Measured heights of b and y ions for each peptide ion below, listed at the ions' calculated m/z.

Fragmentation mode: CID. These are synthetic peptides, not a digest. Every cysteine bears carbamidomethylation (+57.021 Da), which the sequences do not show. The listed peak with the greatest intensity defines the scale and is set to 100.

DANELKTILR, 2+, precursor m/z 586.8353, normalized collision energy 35
175.119	5	y1
187.071	2	b2
288.203	15	y2
301.114	13	b3
336.172	1	b6 2+
372.261	2	y6 2+
401.287	12	y3
430.157	23	b4
436.782	5	y7 2+
443.237	1	b8 2+
493.803	50	y8 2+
502.335	73	y4
529.322	100	y9 2+
543.241	12	b5
630.430	72	y5
671.336	1	b6
743.514	62	y6
772.384	5	b7
872.556	19	y7
885.468	4	b8
986.599	6	y8
998.552	6	b9

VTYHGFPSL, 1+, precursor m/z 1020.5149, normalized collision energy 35
316.187	1	y3
463.255	2	y4
501.246	10	b4
520.277	1	y5
558.267	12	b5
657.336	9	y6
705.336	100	b6
802.388	3	b7
820.399	10	y7
889.420	9	b8
921.446	2	y8

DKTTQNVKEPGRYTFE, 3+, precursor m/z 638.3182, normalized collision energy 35
244.129	5	b2
295.129	3	y2
345.177	2	b3
358.174	1	y5 2+
394.201	1	b7 2+
396.177	1	y3
435.211	18	y7 2+
446.225	1	b4
458.248	1	b8 2+
499.733	2	y8 2+
522.770	12	b9 2+
559.240	2	y4
563.780	6	y9 2+
571.296	3	b10 2+
574.283	7	b5
613.314	3	y10 2+
670.336	4	y11 2+
688.326	3	b6
715.341	1	y5
734.365	5	y12 2+
759.389	2	b13 2+
772.362	4	y6
784.889	29	y13 2+
787.394	8	b7
809.913	3	b14 2+
835.413	100	y14 2+
869.415	48	y7
883.447	12	b15 2+
899.460	1	y15 2+
915.489	4	b8
998.458	11	y8
1044.532	2	b9
1126.553	4	y9
1198.606	1	b11
1225.621	1	y10
1339.664	1	y11
1467.723	1	y12

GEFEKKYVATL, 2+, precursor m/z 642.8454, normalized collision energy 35
187.071	4	b2
233.150	13	y2
296.142	1	b5 2+
304.187	4	y3
334.140	10	b3
347.710	1	y6 2+
360.190	1	b6 2+
403.255	2	y4
411.758	2	y7 2+
463.182	14	b4
491.256	8	b8 2+
549.813	100	y9 2+
566.318	3	y5
577.298	26	b10 2+
591.277	5	b5
614.335	2	y10 2+
694.413	20	y6
719.372	15	b6
822.508	30	y7
882.436	15	b7
951.551	11	y8
981.504	40	b8
1052.541	35	b9
1098.619	6	y9
1153.589	1	b10

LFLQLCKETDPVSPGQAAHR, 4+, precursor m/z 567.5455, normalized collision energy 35
175.119	1	y1
192.111	1	y3 2+
227.630	2	y4 2+
246.133	1	y7 3+
261.160	14	b2
275.144	1	y8 3+
291.659	1	y5 2+
308.167	1	y9 3+
312.178	3	y2
320.170	1	y6 2+
340.518	17	y10 3+
368.696	10	y7 2+
374.244	4	b3
378.860	3	y11 3+
383.215	4	y3
412.212	17	y8 2+
412.542	17	y12 3+
452.260	2	b7 2+
454.252	10	y4
455.557	4	y13 3+
461.746	3	y9 2+
498.255	7	y14 3+
502.302	13	b4
510.273	49	y10 2+
516.781	11	b8 2+
551.599	16	y15 3+
567.786	1	y11 2+
582.311	1	y5
615.386	8	b5
618.310	14	y12 2+
624.818	38	b10 2+
639.332	3	y6
669.674	100	y18 3+
673.345	4	b11 2+
682.831	3	y13 2+
698.354	1	b19 3+
718.697	19	y19 3+
722.879	3	b12 2+
736.385	19	y7
766.395	5	b13 2+
775.417	3	b6
823.417	8	y8
843.432	1	b15 2+
883.436	2	y16 2+
903.512	1	b7
907.461	2	b16 2+
922.485	1	y9
942.980	1	b17 2+
947.465	1	y17 2+
978.498	1	b18 2+
1004.007	1	y18 2+
1019.538	1	y10
1032.555	2	b8
1077.542	1	y19 2+
1133.602	1	b9
1134.565	1	y11
1235.613	1	y12
1248.629	3	b10

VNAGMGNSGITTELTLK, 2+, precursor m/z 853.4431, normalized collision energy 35
260.197	3	y2
285.156	3	b3
342.177	3	b4
361.245	14	y3
473.218	13	b5
474.329	17	y4
488.290	1	y9 2+
530.239	3	b6
603.371	14	y5
617.338	1	y12 2+
644.282	8	b7
682.858	6	y13 2+
704.419	21	y6
711.369	16	y14 2+
731.314	9	b8
746.887	100	y15 2+
788.336	3	b9
803.909	13	y16 2+
805.467	73	y7
901.420	11	b10
918.551	14	y8
975.572	55	y9
1002.467	2	b11
1062.604	48	y10
1103.515	2	b12
1176.647	28	y11
1232.558	6	b13
1233.668	97	y12
1345.642	8	b14
1364.709	15	y13
1421.730	24	y14
1446.689	2	b15
1492.768	5	y15
1559.773	6	b16

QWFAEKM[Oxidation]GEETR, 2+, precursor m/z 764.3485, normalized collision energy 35
276.167	57	y2
315.145	25	b2
369.658	3	y6 2+
405.209	38	y3
433.705	3	y7 2+
462.214	22	b3
498.227	6	y8 2+
533.251	16	b4
533.745	16	y9 2+
534.252	11	y4
591.273	81	y5
607.280	85	y10 2+
662.293	29	b5
677.293	2	b11 2+
700.319	87	y11 2+
738.309	100	y6
790.388	11	b6
866.404	91	y7
937.424	14	b7
994.445	1	b8
995.446	54	y8
1066.483	74	y9
1123.488	22	b9
1213.552	82	y10
1252.530	42	b10
1353.578	11	b11
1399.631	1	y11

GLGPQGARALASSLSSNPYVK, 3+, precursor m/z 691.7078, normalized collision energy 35
228.134	1	b3
246.181	2	y2
253.652	1	y4 2+
325.187	1	b4
354.190	1	y6 2+
369.206	1	b8 2+
397.706	1	y7 2+
409.245	2	y3
453.246	2	b5
454.248	2	y8 2+
461.267	10	b10 2+
496.785	18	b11 2+
497.764	3	y9 2+
506.297	26	y4
510.267	2	b6
540.301	11	b12 2+
541.280	5	y10 2+
581.304	1	b7
583.817	19	b13 2+
620.340	26	y5
633.340	2	y12 2+
640.359	54	b14 2+
683.875	21	b15 2+
707.372	45	y6
727.392	9	b16 2+
737.405	2	b8
746.910	2	y14 2+
782.428	2	y15 2+
784.413	33	b17 2+
794.404	93	y7
808.442	4	b9
810.939	6	y16 2+
832.939	2	b18 2+
874.968	2	y17 2+
907.488	25	y8
914.471	20	b19 2+
921.526	4	b10
923.495	5	y18 2+
952.005	8	y19 2+
964.005	100	b20 2+
992.564	6	b11
994.520	9	y9
1008.547	1	y20 2+
1079.596	2	b12
1081.552	10	y10
1152.589	6	y11
1166.628	2	b13
1567.819	1	b17

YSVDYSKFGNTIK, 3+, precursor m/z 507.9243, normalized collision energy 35
147.113	1	y1
181.126	1	y3 2+
238.147	1	y4 2+
251.103	10	b2
260.197	1	y2
266.658	1	y5 2+
340.192	2	y6 2+
350.171	2	b3
361.245	4	y3
404.240	3	y7 2+
422.198	2	b7 2+
447.756	3	y8 2+
465.198	4	b4
475.287	4	y4
495.732	4	b8 2+
524.243	1	b9 2+
529.287	15	y9 2+
532.309	3	y5
581.264	1	b10 2+
586.801	25	y10 2+
628.261	2	b5
636.335	100	y11 2+
679.851	73	y12 2+
688.330	2	b12 2+
715.293	1	b6
807.472	1	y7
843.388	1	b7
894.504	1	y8
1057.568	1	y9
1262.569	1	b11